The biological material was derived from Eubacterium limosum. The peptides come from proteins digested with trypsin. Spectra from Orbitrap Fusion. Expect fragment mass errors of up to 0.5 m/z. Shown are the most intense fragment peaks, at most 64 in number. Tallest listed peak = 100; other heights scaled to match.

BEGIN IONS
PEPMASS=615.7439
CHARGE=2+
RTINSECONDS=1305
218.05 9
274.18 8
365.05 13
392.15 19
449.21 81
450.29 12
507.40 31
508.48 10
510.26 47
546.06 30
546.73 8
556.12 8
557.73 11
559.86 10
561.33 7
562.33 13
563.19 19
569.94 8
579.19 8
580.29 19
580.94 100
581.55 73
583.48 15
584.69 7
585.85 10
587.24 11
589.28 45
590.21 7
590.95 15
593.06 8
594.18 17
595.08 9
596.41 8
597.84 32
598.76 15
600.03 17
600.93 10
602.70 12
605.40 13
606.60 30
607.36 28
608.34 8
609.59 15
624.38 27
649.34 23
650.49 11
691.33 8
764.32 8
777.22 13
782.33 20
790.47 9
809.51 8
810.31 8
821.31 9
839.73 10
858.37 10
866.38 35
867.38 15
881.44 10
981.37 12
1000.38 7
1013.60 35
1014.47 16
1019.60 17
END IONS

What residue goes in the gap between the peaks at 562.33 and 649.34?
The gap amounts to 87.01; the matching residue is serine (S) at residue mass 87.03.

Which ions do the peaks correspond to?
m/z 392.15: y3 +C(+57.02)GR
m/z 449.21: y4 +G
m/z 562.33: y5 +I
m/z 649.34: y6 +S
m/z 809.51: y7 +C(+57.02)
m/z 866.38: y8 +G
m/z 1013.60: y9 +F
m/z 507.40: y9^2
m/z 587.24: y10^2 +C(+57.02)
m/z 218.05: b2 +GC(+57.02)
m/z 365.05: b3 +F
m/z 782.33: b7
m/z 764.32: b7-H2O
m/z 821.31: b8-H2O
m/z 981.37: b9-H2O
m/z 450.29: y4 isotope
m/z 650.49: y6 isotope
m/z 867.38: y8 isotope
m/z 1014.47: y9 isotope

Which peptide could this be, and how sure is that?
GC(+57.02)FGC(+57.02)SIGC(+57.02)GR
Confidence: high, 99%
Alternative assignments: none

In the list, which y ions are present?
y3, y4, y5, y6, y7, y8, y9 and y10.